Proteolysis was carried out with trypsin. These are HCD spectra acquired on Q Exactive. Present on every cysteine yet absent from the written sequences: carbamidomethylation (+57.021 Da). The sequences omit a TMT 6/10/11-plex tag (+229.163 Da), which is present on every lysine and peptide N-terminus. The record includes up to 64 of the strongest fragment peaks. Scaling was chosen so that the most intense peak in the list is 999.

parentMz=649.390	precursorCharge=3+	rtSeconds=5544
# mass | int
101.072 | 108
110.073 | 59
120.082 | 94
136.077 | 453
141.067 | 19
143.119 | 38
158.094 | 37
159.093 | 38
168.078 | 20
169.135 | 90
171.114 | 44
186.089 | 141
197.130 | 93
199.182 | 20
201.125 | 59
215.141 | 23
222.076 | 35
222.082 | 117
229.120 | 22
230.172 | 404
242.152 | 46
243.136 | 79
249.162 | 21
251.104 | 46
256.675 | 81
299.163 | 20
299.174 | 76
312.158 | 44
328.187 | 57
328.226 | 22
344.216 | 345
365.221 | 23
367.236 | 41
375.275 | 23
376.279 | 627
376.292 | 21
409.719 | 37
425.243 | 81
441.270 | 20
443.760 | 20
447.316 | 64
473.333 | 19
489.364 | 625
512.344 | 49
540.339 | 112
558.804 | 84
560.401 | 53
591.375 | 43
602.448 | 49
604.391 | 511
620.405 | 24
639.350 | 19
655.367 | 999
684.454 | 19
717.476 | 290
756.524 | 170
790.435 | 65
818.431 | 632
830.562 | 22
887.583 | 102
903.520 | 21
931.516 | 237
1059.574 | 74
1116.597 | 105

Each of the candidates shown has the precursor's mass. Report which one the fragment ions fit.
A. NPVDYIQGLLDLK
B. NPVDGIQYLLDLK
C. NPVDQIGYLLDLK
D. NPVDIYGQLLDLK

NPVDYIQGLLDLK, listed as A. In terms of matched b and y ions, the counts are 14 for A, 10 for B, 10 for C and 11 for D.

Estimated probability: 90%
Fragment annotation: 376.279 y(1); 489.364 y(2); 604.391 y(3); 717.476 y(4); 830.562 y(5); 887.583 y(6); 344.216 b(1); 441.270 b(2); 540.339 b(3); 655.367 b(4); 818.431 b(5); 931.516 b(6); 1059.574 b(7); 1116.597 b(8); 512.344 a(3); 790.435 a(5); 903.520 a(6); 143.119 int. GL-CO; 158.094 int. QG-CO; 169.135 int. PV-CO; 171.114 int. GL; 186.089 int. QG; 197.130 int. PV; 201.125 int. LD-CO; 229.120 int. LD; 242.152 int. IQ; 299.174 int. IQG; 312.158 int. PVD; 101.072 imm. Q; 136.077 imm. Y; 230.172 tag ion